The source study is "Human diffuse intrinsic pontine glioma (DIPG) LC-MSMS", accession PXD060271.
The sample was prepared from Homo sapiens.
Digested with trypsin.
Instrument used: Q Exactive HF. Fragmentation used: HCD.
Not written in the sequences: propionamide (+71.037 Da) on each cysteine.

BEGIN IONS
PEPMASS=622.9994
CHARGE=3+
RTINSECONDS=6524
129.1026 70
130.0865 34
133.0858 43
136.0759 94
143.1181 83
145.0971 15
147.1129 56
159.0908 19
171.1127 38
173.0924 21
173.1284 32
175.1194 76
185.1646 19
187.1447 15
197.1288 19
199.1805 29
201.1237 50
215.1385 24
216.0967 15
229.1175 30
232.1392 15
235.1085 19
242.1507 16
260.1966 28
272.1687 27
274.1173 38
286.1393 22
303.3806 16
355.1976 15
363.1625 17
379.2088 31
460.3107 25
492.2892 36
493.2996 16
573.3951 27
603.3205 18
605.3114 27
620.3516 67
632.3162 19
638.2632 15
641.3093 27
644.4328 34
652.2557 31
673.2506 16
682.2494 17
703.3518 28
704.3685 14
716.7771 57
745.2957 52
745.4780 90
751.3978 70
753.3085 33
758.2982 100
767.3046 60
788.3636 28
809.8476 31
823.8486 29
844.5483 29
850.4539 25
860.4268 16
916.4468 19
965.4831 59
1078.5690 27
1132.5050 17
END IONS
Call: GSFVDLGILDVMQIFGR (confidence 0.99)
PTMs: none | Precursor error: +2.9 ppm | Share of listed intensity explained: 22% | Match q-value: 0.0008 | Protein match: Activating signal cointegrator 1 complex subunit 3 (ASCC3, Q8N3C0)
Annotated peaks: y1 175.1194 | y2 232.1392 | y3 379.2088 | y4 492.2892 | y5 620.3516 | y6 751.3978 | y7 850.4539 | y8 965.4831 | y9 1078.5690 | y5-NH3 603.3205 | b3-H2O 274.1173 | int. DLG 286.1393